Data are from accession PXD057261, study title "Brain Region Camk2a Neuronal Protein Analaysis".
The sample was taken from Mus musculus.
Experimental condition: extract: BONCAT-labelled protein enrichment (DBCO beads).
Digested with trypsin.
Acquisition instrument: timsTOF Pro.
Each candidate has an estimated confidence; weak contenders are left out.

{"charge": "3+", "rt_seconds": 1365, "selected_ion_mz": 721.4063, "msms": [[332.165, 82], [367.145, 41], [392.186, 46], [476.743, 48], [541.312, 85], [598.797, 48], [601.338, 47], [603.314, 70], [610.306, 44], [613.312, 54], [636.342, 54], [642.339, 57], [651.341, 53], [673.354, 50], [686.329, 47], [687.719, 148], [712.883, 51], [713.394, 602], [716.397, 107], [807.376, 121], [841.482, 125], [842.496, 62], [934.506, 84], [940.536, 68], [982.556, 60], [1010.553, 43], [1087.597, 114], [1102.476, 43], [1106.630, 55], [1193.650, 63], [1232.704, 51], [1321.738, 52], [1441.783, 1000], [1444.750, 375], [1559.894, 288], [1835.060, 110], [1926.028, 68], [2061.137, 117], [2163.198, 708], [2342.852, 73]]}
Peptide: TPEFKPYVIFVKPAIQER
Assignment confidence: fairly confident, 90%
Runners-up: n/a
Modifications: none
Monoisotopic mass: 2161.1936 Da
Explained intensity: 28%
From protein: MAGUK p55 subfamily member 3 (Mpp3, O88910)
Location: 493-510
Species: Mus musculus
Ions assigned:
| m/z | ion |
|---|---|
| 603.31 | b5 |
| 687.72 | y17 3+ |
| 713.39 | y6 |
| 841.48 | y7 |
| 982.56 | y16 2+ |
| 1559.89 | y13 |
| 1835.06 | y15 |
| 2061.14 | y17 |